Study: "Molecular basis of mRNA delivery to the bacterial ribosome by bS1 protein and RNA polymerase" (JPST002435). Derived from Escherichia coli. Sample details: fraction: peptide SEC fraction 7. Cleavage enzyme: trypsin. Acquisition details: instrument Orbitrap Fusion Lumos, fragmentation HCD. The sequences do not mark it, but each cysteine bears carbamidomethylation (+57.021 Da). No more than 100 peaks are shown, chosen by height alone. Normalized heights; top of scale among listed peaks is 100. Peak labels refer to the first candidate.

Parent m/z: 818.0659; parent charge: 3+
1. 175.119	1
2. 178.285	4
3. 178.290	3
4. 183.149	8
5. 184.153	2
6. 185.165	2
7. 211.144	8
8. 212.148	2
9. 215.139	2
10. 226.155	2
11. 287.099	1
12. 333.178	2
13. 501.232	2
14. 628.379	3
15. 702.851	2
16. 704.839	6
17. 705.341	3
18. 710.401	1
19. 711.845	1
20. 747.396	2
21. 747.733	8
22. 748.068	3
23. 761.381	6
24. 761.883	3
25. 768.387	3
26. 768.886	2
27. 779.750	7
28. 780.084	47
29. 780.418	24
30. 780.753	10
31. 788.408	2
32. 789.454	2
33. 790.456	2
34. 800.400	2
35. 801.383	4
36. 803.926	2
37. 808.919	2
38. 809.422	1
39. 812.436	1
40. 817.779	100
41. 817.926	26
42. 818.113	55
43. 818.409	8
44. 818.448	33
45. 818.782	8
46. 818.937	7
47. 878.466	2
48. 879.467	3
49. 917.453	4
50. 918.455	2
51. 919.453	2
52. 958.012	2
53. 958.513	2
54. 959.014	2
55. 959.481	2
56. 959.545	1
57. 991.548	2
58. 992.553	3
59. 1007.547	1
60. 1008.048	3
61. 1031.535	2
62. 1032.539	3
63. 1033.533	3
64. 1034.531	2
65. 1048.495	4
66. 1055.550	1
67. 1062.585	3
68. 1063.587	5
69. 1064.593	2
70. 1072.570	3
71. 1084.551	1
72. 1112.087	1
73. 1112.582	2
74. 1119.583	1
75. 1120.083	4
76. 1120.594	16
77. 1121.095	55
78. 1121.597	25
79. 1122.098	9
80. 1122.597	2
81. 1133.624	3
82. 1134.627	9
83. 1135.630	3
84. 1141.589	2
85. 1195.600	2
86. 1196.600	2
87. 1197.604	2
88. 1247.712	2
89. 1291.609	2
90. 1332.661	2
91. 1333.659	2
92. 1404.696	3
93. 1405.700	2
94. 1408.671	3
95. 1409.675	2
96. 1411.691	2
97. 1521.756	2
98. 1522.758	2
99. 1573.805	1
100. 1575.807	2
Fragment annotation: none
Candidates: not identified
Observed mass: 2451.176 Da